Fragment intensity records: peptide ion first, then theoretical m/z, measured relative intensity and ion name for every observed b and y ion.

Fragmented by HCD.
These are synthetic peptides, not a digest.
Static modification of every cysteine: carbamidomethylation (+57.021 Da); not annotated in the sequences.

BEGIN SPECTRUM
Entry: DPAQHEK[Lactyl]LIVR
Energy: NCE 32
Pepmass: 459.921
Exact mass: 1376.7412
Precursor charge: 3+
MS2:
175.119:54 <y1>
194.139:1 <y3++>
213.087:25 <b2>
250.681:2 <y4++>
274.187:35 <y2>
275.124:1 <b5++>
339.646:1 <b6++>
350.739:1 <y5++>
387.271:54 <y3>
415.261:7 <y6++>
439.704:2 <b7++>
483.790:73 <y7++>
500.355:46 <y4>
547.819:12 <y8++>
549.242:3 <b5>
552.788:1 <b9++>
583.338:100 <y9++>
631.864:19 <y10++>
678.284:4 <b6>
700.472:23 <y5>
829.514:29 <y6>
878.400:1 <b7>
966.573:19 <y7>
991.484:2 <b8>
1094.632:1 <y8>
END SPECTRUM

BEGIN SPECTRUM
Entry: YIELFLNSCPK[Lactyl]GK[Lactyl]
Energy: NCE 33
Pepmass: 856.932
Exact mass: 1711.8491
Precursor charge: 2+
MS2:
219.134:24 <y1>
276.155:51 <y2>
277.155:25 <b2>
406.197:29 <b3>
476.271:11 <y3>
519.281:13 <b4>
573.324:100 <y4>
666.350:11 <b5>
779.434:3 <b6>
END SPECTRUM

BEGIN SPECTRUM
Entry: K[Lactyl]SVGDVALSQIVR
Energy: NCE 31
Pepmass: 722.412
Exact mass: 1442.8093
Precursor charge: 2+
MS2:
175.119:39 <y1>
274.187:19 <y2>
288.155:78 <b2>
387.224:61 <b3>
387.271:13 <y3>
444.245:3 <b4>
465.251:1 <b9++>
515.330:10 <y4>
529.304:6 <y10++>
559.272:15 <b5>
578.838:2 <y11++>
585.822:4 <b11++>
602.362:56 <y5>
715.446:33 <y6>
729.378:6 <b7>
786.483:100 <y7>
842.462:3 <b8>
885.552:53 <y8>
1000.579:13 <y9>
1057.600:41 <y10>
1156.668:9 <y11>
1243.700:4 <y12>
END SPECTRUM

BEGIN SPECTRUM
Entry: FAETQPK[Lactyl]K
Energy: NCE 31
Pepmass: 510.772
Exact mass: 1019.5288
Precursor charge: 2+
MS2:
147.113:37 <y1>
219.113:71 <b2>
347.229:14 <y2>
348.155:15 <b3>
444.282:100 <y3>
449.203:9 <b4>
572.340:9 <y4>
673.388:16 <y5>
802.430:22 <y6>
873.468:9 <y7>
END SPECTRUM

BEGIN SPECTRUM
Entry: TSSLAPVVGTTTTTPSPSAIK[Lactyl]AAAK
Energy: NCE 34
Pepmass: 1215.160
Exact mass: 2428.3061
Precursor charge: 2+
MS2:
218.150:13 <y2>
276.119:18 <b3>
360.224:28 <y4>
389.203:14 <b4>
460.240:22 <b5>
560.340:42 <y5>
656.361:22 <b7>
673.424:16 <y6>
928.546:49 <y9>
1112.631:100 <y11>
1213.679:21 <y12>
1216.642:49 <b13>
1314.726:23 <y13>
1415.774:24 <y14>
1674.891:18 <y17>
1773.959:16 <y18>
END SPECTRUM

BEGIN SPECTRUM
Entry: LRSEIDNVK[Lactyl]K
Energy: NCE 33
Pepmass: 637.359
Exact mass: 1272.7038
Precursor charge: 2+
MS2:
147.113:56 <y1>
270.192:5 <b2>
338.187:3 <y5++>
347.229:100 <y2>
414.714:7 <b7++>
446.297:9 <y3>
464.248:2 <b8++>
486.267:11 <b4>
560.340:17 <y4>
564.306:4 <b9++>
599.351:10 <b5>
675.367:7 <y5>
714.378:67 <b6>
788.451:6 <y6>
828.421:98 <b7>
917.494:10 <y7>
927.489:100 <b8>
1004.526:16 <y8>
1127.605:51 <b9>
END SPECTRUM

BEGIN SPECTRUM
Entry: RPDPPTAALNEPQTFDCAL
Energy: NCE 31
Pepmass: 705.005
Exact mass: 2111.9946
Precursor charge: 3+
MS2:
132.102:63 <y1>
203.139:35 <y2>
254.161:30 <b2>
282.150:6 <b5++>
363.170:17 <y3>
369.188:100 <b3>
403.711:31 <b8++>
460.253:21 <b9++>
466.241:7 <b4>
517.275:8 <b10++>
563.294:7 <b5>
581.796:19 <b11++>
630.323:15 <b12++>
664.341:40 <b6>
694.352:36 <b13++>
735.378:21 <b7>
744.876:4 <b14++>
806.416:60 <b8>
854.371:6 <y7>
919.500:34 <b9>
951.424:17 <y8>
955.939:10 <b17++>
1033.542:36 <b10>
1080.467:2 <y9>
1162.585:63 <b11>
1194.510:4 <y10>
1387.696:2 <b13>
1635.812:3 <b15>
END SPECTRUM

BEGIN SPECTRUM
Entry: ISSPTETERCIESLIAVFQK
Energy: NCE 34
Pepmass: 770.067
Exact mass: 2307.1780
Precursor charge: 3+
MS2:
147.113:95 <y1>
201.123:64 <b2>
261.158:54 <y4++>
275.171:27 <y2>
422.240:100 <y3>
521.308:29 <y4>
592.345:78 <y5>
705.429:39 <y6>
847.451:29 <y14++>
911.972:24 <y15++>
962.496:47 <y16++>
1011.022:42 <y17++>
1054.538:48 <y18++>
1098.054:56 <y19++>
1403.647:31 <b12>
END SPECTRUM

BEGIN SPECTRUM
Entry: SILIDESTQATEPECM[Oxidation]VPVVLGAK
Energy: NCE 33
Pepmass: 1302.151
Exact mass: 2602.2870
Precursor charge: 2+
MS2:
147.113:28 <y1>
201.123:58 <b2>
275.171:46 <y3>
314.207:52 <b3>
388.255:42 <y4>
487.324:31 <y5>
683.445:100 <y7>
END SPECTRUM

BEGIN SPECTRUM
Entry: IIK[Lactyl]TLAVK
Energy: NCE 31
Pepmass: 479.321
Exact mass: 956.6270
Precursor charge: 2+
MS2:
147.113:87 <y1>
227.175:24 <b2>
246.181:21 <y2>
317.218:16 <y3>
366.237:8 <y6++>
422.779:34 <y7++>
427.292:11 <b3>
430.302:10 <y4>
528.339:1 <b4>
531.350:27 <y5>
641.423:1 <b5>
712.460:1 <b6>
731.466:100 <y6>
844.550:35 <y7>
END SPECTRUM

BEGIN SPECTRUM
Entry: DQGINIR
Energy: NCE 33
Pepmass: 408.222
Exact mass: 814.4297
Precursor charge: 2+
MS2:
175.119:45 <y1>
244.093:14 <b2>
258.169:2 <y4++>
288.203:26 <y2>
301.114:5 <b3>
402.246:90 <y3>
515.330:58 <y4>
572.352:100 <y5>
END SPECTRUM

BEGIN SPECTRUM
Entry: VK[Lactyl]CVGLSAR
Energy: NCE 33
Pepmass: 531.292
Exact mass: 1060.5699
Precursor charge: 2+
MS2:
175.119:44 <y1>
300.192:72 <b2>
333.188:23 <y3>
446.272:12 <y4>
503.294:100 <y5>
602.362:76 <y6>
END SPECTRUM

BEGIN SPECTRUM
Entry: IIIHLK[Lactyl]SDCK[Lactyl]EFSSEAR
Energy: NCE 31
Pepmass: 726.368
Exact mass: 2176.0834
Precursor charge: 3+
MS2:
175.119:68 <y1>
227.175:7 <b2>
246.156:37 <y2>
275.135:5 <y5++>
348.669:2 <y6++>
375.199:7 <y3>
395.763:1 <b6++>
439.279:1 <b7++>
462.231:26 <y4>
477.318:19 <b4>
496.792:3 <b8++>
513.249:4 <y8++>
549.263:72 <y5>
590.402:12 <b5>
676.866:2 <b10++>
694.293:2 <y11++>
696.331:100 <y6>
790.519:23 <b6>
825.374:58 <y7>
858.437:4 <b13++>
877.551:9 <b7>
901.953:1 <b14++>
992.578:12 <b8>
1001.993:1 <b16++>
1025.490:14 <y8>
1152.608:1 <b9>
END SPECTRUM

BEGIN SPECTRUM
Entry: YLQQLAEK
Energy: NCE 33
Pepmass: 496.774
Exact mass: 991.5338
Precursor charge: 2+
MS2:
147.113:22 <y1>
276.155:20 <y2>
277.155:24 <b2>
347.193:40 <y3>
358.701:2 <y6++>
405.213:6 <b3>
415.243:4 <y7++>
460.277:41 <y4>
533.272:2 <b4>
588.335:32 <y5>
646.356:1 <b5>
716.394:100 <y6>
717.393:34 <b6>
829.478:54 <y7>
END SPECTRUM